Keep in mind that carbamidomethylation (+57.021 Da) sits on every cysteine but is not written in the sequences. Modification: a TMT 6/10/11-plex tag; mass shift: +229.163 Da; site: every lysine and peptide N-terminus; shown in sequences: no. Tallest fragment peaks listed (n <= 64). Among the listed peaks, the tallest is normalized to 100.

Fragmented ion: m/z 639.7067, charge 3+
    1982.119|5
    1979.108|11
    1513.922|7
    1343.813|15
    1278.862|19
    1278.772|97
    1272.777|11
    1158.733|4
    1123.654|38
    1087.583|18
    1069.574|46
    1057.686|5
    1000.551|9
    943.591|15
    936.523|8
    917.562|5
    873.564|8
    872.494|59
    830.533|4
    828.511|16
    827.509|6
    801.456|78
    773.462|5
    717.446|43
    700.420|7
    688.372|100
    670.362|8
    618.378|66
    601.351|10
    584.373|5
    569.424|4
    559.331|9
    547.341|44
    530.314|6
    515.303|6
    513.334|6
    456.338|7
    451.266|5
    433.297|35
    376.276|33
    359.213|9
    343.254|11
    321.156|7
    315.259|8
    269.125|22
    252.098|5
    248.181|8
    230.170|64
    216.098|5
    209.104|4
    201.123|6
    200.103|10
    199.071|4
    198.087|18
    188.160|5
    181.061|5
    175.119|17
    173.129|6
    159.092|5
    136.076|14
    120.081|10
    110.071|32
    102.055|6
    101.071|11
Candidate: ELSEIAQSIVANGK
Assignment confidence: confident
PTMs: only the fixed ones
Calculated mass: 1916.0984 Da
Precursor error: -0.1 ppm
Share of listed intensity explained: 61%
Cleavages seen: 12 of 13
Protein: Fructose-bisphosphate aldolase B (ALDOB, P05062)
Position in protein: 15-28
Order not shown by the fragments: L2-S3
Peaks accounted for: 101.07 imm. Q; 102.06 imm. E; 173.13 internal LS-CO; 198.09 internal QS-H2O; 200.10 internal AQ; 201.12 internal LS; 216.10 internal QS; 230.17 cleaved tag; 359.21 b1; 376.28 y1; 433.30 y2; 530.31 y3-NH3; 547.34 y3; 559.33 b3; 601.35 y4-NH3; 618.38 y4; 670.36 b4-H2O; 688.37 b4; 700.42 y5-NH3; 717.45 y5; 773.46 a5; 801.46 b5; 830.53 y6; 872.49 b6; 917.56 y7; 1000.55 b7; 1069.57 b8-H2O; 1087.58 b8

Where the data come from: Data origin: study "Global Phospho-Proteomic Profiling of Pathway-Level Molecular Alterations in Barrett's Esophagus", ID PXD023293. Sample organism: Homo sapiens. The sample: material: esophageal biopsy; multiplexed: Barrett's esophagus, paired adjacent normal and non-Barrett's control biopsies. Proteolysis was carried out with trypsin. Tandem mass spectra were obtained on Q Exactive HF-X. Multiply charged fragments may be listed at their singly charged m/z, since the data were charge-deconvoluted.